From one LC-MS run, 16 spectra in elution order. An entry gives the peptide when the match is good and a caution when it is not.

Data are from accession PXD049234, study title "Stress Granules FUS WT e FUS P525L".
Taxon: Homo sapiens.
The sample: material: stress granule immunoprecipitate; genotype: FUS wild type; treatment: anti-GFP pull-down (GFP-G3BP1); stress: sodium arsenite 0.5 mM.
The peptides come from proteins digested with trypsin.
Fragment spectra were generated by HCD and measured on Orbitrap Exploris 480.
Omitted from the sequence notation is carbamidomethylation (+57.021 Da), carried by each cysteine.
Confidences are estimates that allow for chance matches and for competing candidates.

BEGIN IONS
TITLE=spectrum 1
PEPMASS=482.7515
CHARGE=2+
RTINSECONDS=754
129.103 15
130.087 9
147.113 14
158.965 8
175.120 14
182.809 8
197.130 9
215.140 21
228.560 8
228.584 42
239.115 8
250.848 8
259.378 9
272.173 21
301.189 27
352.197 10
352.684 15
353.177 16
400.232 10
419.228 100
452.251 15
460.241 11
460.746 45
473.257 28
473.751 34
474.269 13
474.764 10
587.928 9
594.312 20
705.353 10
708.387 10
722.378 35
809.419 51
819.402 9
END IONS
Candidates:
1. EIQGHQPR [probable, 85%]
Elemental formula: C40H65N15O13
Matched intensity: 23%
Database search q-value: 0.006
Measured neutral mass: 963.488 Da
What each peak is:
175.120: y1
272.173: y2
400.232: y3
594.312: y5
722.378: y6
215.140: a2
473.751: prec-H2O^2

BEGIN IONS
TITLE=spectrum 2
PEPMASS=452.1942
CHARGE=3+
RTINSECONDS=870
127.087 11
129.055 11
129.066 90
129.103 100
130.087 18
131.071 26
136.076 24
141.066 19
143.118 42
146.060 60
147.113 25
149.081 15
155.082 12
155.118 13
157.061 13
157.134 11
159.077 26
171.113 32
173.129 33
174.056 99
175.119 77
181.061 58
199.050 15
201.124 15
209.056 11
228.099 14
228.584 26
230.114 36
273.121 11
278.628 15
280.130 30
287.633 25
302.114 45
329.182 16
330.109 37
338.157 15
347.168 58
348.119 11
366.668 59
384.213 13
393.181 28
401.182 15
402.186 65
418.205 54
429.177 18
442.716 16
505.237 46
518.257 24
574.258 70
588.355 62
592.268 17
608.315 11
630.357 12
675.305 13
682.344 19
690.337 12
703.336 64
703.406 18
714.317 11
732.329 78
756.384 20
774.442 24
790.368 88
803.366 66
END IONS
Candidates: not identified
Measured neutral mass: 1353.561 Da

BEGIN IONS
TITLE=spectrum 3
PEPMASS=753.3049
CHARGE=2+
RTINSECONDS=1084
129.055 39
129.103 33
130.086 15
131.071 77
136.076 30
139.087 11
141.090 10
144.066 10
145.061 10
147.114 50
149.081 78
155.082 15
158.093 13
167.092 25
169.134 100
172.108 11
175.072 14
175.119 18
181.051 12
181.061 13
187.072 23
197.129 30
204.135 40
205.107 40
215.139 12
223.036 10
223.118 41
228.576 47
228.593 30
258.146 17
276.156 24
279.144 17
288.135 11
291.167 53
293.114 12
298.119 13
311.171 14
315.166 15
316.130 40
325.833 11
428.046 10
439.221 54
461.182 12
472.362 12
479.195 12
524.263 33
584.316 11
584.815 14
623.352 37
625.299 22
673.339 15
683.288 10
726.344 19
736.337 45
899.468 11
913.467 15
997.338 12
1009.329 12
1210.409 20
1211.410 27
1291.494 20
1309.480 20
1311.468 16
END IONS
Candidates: no reliable match
Measured neutral mass: 1504.595 Da

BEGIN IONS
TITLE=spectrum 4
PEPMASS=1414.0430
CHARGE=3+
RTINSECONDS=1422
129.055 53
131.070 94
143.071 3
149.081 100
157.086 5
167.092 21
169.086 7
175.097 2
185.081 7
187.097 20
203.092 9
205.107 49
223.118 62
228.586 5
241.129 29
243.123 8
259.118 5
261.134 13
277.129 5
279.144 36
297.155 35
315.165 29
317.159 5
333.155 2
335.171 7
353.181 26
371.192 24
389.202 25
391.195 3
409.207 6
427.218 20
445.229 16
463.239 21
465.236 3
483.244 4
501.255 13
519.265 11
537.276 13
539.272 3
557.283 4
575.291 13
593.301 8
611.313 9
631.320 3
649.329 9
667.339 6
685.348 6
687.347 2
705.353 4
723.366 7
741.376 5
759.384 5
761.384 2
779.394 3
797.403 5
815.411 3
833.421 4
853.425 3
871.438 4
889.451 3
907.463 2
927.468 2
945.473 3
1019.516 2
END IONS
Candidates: unidentified
Measured neutral mass: 4239.107 Da

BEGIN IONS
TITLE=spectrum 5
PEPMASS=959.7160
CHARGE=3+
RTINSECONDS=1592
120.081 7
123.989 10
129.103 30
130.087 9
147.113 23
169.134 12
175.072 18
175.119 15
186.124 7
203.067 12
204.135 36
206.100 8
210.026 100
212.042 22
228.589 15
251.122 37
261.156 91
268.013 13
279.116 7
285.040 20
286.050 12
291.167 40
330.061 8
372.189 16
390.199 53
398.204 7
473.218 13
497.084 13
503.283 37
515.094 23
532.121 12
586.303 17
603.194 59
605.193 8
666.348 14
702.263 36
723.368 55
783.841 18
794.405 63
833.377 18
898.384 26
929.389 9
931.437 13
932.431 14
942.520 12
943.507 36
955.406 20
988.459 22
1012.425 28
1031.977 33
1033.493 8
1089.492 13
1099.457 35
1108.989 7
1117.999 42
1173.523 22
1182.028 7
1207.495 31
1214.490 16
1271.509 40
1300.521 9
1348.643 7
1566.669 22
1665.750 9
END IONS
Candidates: no confident match
Measured neutral mass: 2876.126 Da

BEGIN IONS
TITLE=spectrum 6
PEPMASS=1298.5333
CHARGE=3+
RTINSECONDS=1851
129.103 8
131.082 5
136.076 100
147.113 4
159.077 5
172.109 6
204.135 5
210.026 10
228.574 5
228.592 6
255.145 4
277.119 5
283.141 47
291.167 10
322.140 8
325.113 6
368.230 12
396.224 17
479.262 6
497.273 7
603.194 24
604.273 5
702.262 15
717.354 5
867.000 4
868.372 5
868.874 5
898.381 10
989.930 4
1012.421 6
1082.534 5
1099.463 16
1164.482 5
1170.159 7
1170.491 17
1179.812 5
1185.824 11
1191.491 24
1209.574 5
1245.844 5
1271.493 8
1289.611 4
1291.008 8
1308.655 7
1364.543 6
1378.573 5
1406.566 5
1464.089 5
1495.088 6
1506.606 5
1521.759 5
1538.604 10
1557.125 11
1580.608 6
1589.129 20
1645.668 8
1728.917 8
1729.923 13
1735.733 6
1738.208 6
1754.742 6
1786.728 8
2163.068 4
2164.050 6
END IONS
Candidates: none found
Measured neutral mass: 3892.578 Da

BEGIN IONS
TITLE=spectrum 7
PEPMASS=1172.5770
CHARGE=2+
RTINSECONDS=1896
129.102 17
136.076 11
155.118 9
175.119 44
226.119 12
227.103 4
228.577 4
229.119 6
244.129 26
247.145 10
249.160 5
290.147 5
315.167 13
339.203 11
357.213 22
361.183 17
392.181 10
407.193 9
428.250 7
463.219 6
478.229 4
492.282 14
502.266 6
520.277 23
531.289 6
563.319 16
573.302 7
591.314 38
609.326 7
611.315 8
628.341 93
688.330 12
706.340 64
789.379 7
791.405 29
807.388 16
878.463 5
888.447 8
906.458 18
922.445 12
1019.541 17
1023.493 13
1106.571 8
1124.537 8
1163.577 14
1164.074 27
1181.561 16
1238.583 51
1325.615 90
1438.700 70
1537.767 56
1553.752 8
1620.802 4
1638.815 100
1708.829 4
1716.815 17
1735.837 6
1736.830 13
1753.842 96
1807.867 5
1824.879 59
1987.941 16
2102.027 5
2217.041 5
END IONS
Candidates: no peptide assigned
Measured neutral mass: 2343.139 Da

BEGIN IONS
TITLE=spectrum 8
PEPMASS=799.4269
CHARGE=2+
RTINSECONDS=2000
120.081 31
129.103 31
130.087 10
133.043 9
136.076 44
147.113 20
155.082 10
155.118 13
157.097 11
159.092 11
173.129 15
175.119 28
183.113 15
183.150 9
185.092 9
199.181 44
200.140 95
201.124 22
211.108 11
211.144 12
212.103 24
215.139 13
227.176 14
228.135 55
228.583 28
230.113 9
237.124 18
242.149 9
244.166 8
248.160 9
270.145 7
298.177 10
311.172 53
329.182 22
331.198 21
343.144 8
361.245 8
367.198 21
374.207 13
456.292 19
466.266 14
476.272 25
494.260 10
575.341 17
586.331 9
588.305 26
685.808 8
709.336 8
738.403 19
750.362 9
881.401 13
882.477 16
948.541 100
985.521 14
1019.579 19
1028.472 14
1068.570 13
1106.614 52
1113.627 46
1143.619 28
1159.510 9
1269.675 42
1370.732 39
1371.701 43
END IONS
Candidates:
1. NLTYSAPLYVDITK [confident, 99%]
Elemental formula: C74H116N16O23
Matched intensity: 54%
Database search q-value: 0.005
Measured neutral mass: 1596.839 Da
What each peak is:
147.113: y1
248.160: y2
361.245: y3
476.272: y4
575.341: y5
738.403: y6
948.541: y8
1019.579: y9
1106.614: y10
1269.675: y11
1370.732: y12
228.135: b2
329.182: b3
129.103: y1-H2O
130.087: y1-NH3
466.266: y8-NH3^2
211.108: b2-NH3
311.172: b3-H2O
200.140: a2
183.150: int PL-CO
211.144: int PL
215.139: int LT
374.207: int PLY
588.305: int PLYVD
136.076: immonium Y
Likely also present: DIPNMFMDSAGSVSK/2 at m/z 799.86, with y8 750.362, y9 881.401, y10 1028.472, y11 1159.510

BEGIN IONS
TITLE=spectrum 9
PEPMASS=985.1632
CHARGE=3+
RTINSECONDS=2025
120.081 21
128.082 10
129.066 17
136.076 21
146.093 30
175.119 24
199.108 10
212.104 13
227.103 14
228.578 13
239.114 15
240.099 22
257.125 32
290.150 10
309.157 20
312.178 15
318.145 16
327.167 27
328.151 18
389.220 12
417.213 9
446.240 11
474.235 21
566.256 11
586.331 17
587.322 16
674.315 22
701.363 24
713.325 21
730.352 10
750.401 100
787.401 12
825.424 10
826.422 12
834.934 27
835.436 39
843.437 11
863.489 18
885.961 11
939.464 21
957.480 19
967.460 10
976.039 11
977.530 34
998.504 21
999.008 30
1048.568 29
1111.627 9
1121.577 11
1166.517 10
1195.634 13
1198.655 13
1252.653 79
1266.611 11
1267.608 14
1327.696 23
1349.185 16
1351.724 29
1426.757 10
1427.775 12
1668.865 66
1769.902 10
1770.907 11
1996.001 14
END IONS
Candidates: unknown
Measured neutral mass: 2952.468 Da

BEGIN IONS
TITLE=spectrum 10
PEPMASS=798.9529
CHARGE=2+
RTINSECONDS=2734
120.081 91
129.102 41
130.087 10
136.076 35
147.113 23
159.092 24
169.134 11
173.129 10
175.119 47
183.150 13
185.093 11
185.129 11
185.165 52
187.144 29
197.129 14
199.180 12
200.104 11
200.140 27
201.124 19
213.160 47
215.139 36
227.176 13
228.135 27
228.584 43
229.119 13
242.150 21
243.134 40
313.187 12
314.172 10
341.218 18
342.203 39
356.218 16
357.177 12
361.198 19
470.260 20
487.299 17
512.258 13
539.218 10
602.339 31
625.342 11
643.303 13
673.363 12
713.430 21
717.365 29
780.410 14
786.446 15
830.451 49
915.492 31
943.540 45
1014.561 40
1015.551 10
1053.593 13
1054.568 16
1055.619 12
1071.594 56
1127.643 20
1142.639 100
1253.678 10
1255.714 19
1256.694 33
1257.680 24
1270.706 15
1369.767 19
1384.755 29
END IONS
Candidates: no reliable match
Measured neutral mass: 1595.891 Da

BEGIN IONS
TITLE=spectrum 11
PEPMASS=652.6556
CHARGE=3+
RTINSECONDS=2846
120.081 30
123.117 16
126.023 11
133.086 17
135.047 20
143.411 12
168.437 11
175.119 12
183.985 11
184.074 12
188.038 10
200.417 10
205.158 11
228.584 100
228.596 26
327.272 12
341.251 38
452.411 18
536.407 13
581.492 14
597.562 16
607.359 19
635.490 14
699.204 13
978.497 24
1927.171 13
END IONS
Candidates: unidentified
Measured neutral mass: 1954.945 Da

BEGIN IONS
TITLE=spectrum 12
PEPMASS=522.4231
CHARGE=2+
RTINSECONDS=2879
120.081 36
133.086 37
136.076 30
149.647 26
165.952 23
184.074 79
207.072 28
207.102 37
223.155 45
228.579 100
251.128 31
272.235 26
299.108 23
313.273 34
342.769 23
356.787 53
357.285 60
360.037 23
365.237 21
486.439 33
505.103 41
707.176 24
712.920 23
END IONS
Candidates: not identified
Measured neutral mass: 1042.832 Da

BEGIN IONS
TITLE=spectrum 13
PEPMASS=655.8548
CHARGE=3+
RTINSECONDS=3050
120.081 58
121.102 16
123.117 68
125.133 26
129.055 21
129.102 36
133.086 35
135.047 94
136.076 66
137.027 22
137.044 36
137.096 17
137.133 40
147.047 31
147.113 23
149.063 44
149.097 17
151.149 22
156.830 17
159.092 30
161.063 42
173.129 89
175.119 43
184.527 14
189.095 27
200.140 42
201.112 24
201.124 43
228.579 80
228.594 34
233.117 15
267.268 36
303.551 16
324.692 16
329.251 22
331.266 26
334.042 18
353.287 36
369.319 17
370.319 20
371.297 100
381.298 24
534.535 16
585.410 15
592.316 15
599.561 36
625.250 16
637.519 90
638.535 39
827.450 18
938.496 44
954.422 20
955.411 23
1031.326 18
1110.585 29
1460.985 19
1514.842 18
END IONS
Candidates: no confident match
Measured neutral mass: 1964.543 Da

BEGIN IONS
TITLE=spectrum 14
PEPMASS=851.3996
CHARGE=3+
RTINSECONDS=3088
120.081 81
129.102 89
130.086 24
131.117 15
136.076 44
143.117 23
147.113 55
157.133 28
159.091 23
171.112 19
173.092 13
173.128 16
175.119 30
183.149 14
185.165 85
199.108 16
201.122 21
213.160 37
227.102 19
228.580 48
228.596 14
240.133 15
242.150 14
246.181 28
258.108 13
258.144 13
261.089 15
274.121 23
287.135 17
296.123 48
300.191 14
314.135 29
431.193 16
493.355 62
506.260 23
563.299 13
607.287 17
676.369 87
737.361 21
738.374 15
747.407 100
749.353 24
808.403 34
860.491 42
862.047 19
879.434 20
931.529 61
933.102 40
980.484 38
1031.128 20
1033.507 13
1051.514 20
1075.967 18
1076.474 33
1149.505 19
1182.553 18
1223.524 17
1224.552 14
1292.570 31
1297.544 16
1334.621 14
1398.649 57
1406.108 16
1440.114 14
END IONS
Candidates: none found
Measured neutral mass: 2551.177 Da
Several fragments fit a peptide of similar m/z: LVSAQFPIDHFTHIFIDEAGHCMEPESLVAIAGLMEVK/5 at m/z 851.23, with y1 147.113, b2 213.160, y2 246.181, b3 300.191, y6 676.369, y7 747.407, y8 860.491, y9 931.529

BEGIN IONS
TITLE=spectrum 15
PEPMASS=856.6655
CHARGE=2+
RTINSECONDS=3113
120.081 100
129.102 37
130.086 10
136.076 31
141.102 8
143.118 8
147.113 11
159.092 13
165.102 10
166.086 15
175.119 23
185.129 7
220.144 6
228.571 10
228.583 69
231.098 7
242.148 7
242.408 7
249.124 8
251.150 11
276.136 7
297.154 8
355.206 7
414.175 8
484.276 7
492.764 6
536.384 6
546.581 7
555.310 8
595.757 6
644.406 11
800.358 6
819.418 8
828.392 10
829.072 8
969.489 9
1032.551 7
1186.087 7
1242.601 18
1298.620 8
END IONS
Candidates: not identified
Measured neutral mass: 1711.316 Da

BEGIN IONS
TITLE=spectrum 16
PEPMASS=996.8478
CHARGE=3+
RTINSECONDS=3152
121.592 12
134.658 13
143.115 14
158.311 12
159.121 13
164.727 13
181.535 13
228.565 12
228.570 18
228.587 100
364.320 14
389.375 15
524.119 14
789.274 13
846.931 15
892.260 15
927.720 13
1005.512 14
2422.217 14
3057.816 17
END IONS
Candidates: unidentified
Measured neutral mass: 2987.522 Da